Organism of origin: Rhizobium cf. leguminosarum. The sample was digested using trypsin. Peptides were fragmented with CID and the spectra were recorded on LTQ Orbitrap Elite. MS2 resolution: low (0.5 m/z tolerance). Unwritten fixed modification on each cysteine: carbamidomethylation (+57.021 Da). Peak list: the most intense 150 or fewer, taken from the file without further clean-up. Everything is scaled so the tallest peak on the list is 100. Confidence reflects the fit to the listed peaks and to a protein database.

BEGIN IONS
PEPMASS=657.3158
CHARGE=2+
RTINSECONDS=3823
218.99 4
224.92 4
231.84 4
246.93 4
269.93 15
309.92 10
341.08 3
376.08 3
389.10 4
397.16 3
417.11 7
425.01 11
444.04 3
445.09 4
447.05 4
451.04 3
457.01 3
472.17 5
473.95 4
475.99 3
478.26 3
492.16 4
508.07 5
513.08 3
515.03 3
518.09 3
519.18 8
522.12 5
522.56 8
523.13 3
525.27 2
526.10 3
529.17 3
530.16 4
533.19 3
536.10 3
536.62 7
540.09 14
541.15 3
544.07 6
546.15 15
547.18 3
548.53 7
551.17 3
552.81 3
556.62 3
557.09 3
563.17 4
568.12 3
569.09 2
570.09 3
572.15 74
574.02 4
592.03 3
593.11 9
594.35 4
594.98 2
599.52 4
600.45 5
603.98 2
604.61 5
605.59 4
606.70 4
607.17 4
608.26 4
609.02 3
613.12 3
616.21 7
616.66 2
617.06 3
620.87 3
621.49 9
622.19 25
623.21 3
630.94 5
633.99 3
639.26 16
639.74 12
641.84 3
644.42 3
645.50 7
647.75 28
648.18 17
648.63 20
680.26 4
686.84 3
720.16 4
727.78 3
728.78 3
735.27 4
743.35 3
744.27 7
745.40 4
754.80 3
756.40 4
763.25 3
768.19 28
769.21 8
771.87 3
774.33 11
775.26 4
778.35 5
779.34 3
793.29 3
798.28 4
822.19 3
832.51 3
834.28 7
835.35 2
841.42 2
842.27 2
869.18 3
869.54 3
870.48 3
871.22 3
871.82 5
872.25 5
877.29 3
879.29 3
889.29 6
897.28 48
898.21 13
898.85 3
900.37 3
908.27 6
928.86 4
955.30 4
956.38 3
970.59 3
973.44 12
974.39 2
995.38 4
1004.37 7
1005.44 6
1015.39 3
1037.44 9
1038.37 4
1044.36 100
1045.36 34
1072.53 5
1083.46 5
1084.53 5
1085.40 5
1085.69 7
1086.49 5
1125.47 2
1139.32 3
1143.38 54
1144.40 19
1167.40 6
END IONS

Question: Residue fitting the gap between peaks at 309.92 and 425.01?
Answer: Delta = 115.09; match: aspartate (D) (residue mass 115.03).

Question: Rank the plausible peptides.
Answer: AVVFEDIDDYK
Estimated confidence: 99%

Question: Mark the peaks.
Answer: y2 = 309.92 | y3 = 425.01 | y4 = 540.09 | y6 = 768.19 | y7 = 897.28 | y8 = 1044.36 | y9 = 1143.38 | y9^2 = 572.15 | y10^2 = 622.19 | b3 = 269.93 | b4 = 417.11 | b5 = 546.15 | b7 = 774.33 | b8 = 889.29 | b9 = 1004.37 | b10 = 1167.40 | y4-H2O = 522.12 | y7-H2O = 879.29 | a4 = 389.10 | precursor-H2O^2 = 648.18 | y4 13C = 541.15 | b5 13C = 547.18 | y6 13C = 769.21 | b7 13C = 775.26 | y7 13C = 898.21 | b9 13C = 1005.44 | y8 13C = 1045.36 | y9 13C = 1144.40

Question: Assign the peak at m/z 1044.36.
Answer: For m/z 1044.36, the assignment is y8: the last 8 residues (FEDIDDYK), charge 1+.

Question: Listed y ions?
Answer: y2, y3, y4, y6, y7, y8, y9 and y10.